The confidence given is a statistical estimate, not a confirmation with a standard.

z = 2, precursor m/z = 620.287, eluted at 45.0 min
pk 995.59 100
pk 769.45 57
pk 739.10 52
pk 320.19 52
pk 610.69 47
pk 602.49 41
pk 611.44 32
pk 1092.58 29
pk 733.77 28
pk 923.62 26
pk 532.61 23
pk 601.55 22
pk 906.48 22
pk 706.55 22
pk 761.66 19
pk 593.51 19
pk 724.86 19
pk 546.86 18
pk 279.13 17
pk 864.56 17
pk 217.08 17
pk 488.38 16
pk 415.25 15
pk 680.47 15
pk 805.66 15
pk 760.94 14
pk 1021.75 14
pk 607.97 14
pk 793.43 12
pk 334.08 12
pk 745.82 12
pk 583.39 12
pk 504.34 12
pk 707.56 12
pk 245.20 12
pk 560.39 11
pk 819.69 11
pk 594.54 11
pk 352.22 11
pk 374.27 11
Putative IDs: {"MISDLKSMWE": 0.98}
Mods: none
Calculated mass: 1238.5675 Da
Share of listed intensity explained: 28%
Bond coverage: 5 of 9
Protein match: Protein YukE (yukE, C0SP85)
Taxon: Bacillus subtilis
Order not fixed by the main ion series: M1-I2, S3-D4, K6-M8
Ion assignments: a2 217.08, b2 245.20, y2 334.08, b5 560.39, parent-H2O^2+ 611.44, y5 680.47, y6 793.43, b8 906.48, y8 995.59, b9 1092.58

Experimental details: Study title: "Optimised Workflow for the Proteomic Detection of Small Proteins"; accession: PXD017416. The origin of the sample is Bacillus subtilis subsp. subtilis str. 168. Conditions of this sample: strain: 168 trp+; material: cells (intracellular proteins); extract: Arg-C digest; method: LTQ Orbitrap Elite, CID. Fragmentation type: CID. Fragment masses are of low resolution, good to about 0.5 m/z.